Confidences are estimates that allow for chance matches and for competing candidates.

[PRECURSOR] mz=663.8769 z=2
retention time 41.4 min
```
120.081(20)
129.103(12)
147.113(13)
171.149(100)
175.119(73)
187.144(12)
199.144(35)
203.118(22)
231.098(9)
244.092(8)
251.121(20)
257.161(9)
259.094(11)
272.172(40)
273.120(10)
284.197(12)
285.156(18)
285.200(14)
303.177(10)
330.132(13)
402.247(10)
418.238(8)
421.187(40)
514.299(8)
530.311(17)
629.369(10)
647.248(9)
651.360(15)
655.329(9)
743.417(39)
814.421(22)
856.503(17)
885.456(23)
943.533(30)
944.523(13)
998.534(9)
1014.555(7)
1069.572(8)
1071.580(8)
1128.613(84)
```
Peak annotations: 175.12 y1 +R; 303.18 y2 +Q; 402.25 y3 +V; 530.31 y4 +Q; 629.37 y5 +V; 743.42 y6 +N; 856.50 y7 +I; 943.53 y8 +S; 1014.56 y9 +A; 1071.58 y10 +G; 1128.61 y11 +G; 199.14 b2 +VV; 171.15 a2; 273.12 int. GGAS; 285.16 int. VGGA
Call: VVGGASINVQVQR
ID confidence: high, 99%
PTMs: none | Chemical formula: C56H99N19O18 | Precursor mass error: -1.7 ppm | Intensity explained: 55% | Source protein: DEAD/DEAH box helicase domain protein (Pden_1743, A1B2U6) | Organism: Paracoccus denitrificans | Neutral mass: 1325.739 Da | Order taken from the database: none

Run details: This one is from Paracoccus denitrificans PD1222. Sample details: strain: PD1222; material: cells; time: mid-exponential phase; extract: SDS lysate, tryptic peptides (SP3). Enzyme used for proteolysis: trypsin. Spectrometer: Q Exactive.